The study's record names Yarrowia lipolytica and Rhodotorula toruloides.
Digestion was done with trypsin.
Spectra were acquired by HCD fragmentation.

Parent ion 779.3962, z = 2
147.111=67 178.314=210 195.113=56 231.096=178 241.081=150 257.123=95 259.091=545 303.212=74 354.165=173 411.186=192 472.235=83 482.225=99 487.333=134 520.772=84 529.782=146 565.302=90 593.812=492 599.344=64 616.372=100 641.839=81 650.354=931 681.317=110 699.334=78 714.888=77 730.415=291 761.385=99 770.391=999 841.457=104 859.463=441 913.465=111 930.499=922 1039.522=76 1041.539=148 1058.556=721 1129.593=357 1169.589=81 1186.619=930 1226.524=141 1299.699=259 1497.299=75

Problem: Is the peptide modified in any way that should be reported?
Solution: No reportable modification.

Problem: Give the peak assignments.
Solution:
y1+	147.111
a2+	231.096
b2-H2O+	241.081
int. GAQ	257.123
b2+	259.091
y2+	303.212
b3-H2O+	354.165
b4-H2O+	411.186
b5-H2O+	482.225
y4+	487.333
y9-H2O++	520.772
y9++	529.782
y10++	565.302
y11++	593.812
y5-NH3+	599.344
y5+	616.372
y12-NH3++	641.839
y12++	650.354
b7-H2O+	681.317
b7+	699.334
y6+	730.415
parent-H2O++	770.391
y7-H2O+	841.457
y7+	859.463
y8-NH3+	913.465
y8+	930.499
y9-NH3+	1041.539
y9+	1058.556
y10+	1129.593
y11-NH3+	1169.589
y11+	1186.619
y12+	1299.699

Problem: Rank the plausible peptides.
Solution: EELGAQAENEALRK
Match confidence: 0.99
Other possibilities: nothing close